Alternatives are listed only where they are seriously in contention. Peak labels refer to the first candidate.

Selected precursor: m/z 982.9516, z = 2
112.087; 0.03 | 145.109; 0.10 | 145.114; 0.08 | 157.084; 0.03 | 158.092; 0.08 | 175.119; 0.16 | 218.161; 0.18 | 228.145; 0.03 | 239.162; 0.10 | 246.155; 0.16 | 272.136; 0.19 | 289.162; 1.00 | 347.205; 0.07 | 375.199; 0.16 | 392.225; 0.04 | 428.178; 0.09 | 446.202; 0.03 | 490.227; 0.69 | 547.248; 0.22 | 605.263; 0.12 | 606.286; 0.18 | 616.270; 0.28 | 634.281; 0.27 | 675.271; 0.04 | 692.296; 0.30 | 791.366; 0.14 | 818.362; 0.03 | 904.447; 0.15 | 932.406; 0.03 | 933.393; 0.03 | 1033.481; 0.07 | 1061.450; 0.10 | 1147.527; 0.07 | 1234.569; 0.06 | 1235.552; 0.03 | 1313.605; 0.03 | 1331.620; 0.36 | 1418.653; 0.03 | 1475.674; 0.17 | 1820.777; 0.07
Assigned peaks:
- y1 +R, 175.119
- y2 +N, 289.162
- y6, 605.263
- y7 +S, 692.296
- y8 +V, 791.366
- y9 +L, 904.447
- y10 +E, 1033.481
- y11 +N, 1147.527
- y12 +S, 1234.569
- y13 +P, 1331.620
- y14 +S, 1418.653
- y15 +G, 1475.674
- b1 +[iTRAQ4plex]-T, 246.155
- b2 +E, 375.199
- b3 +D, 490.227
- b4 +G, 547.248
- b5 +S, 634.281
- b7 +PS, 818.362
- b8 +N, 932.406
- b9 +E, 1061.450
- y1-NH3, 158.092
- y2-NH3, 272.136
- y7-NH3, 675.271
- y13-H2O, 1313.605
- b5-H2O, 616.270
- a1, 218.161
- a2, 347.205
- a5, 606.286
- internal PSNE, 428.178
- imm(R-NH3), 112.087
- tag ion, 145.109
Call: [iTRAQ4plex]-TEDGSPSNELVSGGSDNR [99%]
Modifications: an iTRAQ 4-plex tag on the N-terminus; Calculated mass: 1963.8841 Da; Bond coverage: 14 of 17; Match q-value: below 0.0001; Residues the ladder does not order: G13-D16

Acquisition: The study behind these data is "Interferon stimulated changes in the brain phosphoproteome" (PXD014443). Sample from Mus musculus. enzyme=trypsin. Instrument = Q Exactive.